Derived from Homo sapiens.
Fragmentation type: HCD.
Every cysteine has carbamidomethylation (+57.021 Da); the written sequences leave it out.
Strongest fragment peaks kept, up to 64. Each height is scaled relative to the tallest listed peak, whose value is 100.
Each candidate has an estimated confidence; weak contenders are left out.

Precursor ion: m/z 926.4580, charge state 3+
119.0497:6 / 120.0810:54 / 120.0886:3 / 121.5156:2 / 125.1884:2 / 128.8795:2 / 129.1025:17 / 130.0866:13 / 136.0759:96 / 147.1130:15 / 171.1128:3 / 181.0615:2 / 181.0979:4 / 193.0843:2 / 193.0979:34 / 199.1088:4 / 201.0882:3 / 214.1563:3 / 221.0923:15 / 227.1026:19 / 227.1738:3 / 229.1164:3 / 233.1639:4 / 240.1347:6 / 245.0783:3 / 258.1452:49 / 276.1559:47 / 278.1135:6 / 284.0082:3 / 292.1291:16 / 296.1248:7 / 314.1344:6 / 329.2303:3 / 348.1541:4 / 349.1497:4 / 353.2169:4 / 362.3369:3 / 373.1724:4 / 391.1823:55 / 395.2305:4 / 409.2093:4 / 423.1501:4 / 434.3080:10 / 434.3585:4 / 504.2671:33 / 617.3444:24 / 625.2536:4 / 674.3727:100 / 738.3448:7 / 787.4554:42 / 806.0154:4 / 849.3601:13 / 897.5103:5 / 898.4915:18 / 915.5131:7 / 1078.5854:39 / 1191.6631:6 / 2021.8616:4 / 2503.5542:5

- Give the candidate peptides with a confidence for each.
  GYSDPESIIGGYAEFLYQIGLLDEK
Est. probability: 0.99

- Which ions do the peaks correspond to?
  imm(F) = 120.08; y1-H2O = 129.10; y1-NH3 = 130.09; imm(Y) = 136.08; y1 = 147.11; int(IG) = 171.11; a2 = 193.10; int(PE-CO) = 199.11; int(AE) = 201.09; b2 = 221.09; int(PE) = 227.10; int(II) = 227.17; int(LD) = 229.12; int(DE) = 245.08; y2-H2O = 258.15; y2 = 276.16; int(GGY) = 278.11; int(YQ) = 292.13; int(PES-H2O) = 296.12; int(PES) = 314.13; int(AEF) = 348.15; int(GGYA) = 349.15; y3-H2O = 373.17; y3 = 391.18; b4 = 423.15; y4 = 504.27; y6 = 674.37; y7 = 787.46; b8 = 849.36; y8-H2O = 897.51; y8-NH3 = 898.49; y8 = 915.51; y9 = 1078.59; y10 = 1191.66

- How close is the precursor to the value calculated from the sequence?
  m/z calculated: 926.4567. Resulting error: +1.4 ppm.